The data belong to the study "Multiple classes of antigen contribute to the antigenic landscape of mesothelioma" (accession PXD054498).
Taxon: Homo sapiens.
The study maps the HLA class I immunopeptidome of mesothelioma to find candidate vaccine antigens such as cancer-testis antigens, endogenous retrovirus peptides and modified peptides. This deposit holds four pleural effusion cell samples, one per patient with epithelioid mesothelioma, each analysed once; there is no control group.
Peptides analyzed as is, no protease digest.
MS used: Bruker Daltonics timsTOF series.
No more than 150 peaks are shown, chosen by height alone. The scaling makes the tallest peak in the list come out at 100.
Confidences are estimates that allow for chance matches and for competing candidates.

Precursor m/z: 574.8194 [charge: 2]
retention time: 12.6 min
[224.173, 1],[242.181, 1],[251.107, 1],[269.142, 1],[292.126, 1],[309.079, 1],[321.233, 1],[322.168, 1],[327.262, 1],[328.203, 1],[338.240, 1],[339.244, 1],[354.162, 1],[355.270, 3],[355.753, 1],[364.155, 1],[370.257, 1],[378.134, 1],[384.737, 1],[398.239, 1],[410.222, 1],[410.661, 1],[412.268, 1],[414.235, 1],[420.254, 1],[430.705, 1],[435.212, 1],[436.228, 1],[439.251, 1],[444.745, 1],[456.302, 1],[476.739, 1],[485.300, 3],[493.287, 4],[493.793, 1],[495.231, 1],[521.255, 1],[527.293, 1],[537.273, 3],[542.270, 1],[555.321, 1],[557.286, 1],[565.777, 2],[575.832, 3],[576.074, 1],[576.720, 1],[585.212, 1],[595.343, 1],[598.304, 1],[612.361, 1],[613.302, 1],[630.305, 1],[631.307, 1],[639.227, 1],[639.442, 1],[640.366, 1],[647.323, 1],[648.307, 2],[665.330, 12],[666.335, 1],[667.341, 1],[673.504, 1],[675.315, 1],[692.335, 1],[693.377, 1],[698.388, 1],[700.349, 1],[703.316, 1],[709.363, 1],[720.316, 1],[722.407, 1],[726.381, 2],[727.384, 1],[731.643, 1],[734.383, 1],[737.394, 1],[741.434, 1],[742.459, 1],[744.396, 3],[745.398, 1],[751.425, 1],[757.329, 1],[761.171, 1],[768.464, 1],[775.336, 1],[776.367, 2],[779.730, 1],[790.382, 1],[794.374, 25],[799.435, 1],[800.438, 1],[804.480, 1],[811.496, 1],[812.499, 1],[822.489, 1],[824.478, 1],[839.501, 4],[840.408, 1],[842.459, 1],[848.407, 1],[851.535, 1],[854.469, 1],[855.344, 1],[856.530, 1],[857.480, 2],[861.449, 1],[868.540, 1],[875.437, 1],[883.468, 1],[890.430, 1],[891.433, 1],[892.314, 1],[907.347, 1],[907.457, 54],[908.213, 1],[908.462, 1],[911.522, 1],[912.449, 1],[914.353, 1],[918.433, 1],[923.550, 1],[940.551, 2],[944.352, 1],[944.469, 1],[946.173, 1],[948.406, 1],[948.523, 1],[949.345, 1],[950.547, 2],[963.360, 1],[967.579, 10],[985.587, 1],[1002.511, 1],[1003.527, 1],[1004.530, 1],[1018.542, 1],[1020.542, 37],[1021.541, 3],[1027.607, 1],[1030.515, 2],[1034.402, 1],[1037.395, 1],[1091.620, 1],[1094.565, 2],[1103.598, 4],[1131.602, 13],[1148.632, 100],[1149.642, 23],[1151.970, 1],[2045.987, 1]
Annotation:
y4	537.273
y4++	269.142
y5 +Q	665.330
y6 +E	794.374
y7 +L	907.457
y8 +L	1020.542
b2 +KL	242.181
b3 +L	355.270
b5 +EQ	612.361
b6 +R	768.464
b6++	384.737
b7 +A	839.501
b7++	420.254
b8 +Q	967.579
y2-H2O	292.126
y3-NH3	364.155
y5-NH3	648.307
y6-H2O	776.367
y7-NH3	890.430
y8-H2O	1002.511
y8-NH3	1003.527
b2-H2O	224.173
b3-NH3	338.240
b5-NH3	595.343
b7-NH3	822.489
b8-NH3	950.547
prec	1148.632
internal LEQR	527.293
y5 iso1	666.335
y7-NH3 iso1	891.433
y7 iso1	908.462
y8-NH3 iso1	1004.530
y8 iso1	1021.541
prec iso1	1149.642
Match: KLLEQRAQY, 99%
Chemical formula: C51H85N15O15; Calculated monoisotopic mass: 1147.6350 Da; Backbone bonds with an ion: 8 of 8; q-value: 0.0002; Protein's organism: Homo sapiens; Observed mass: 1147.624 Da; Order not fixed by the main ion series: none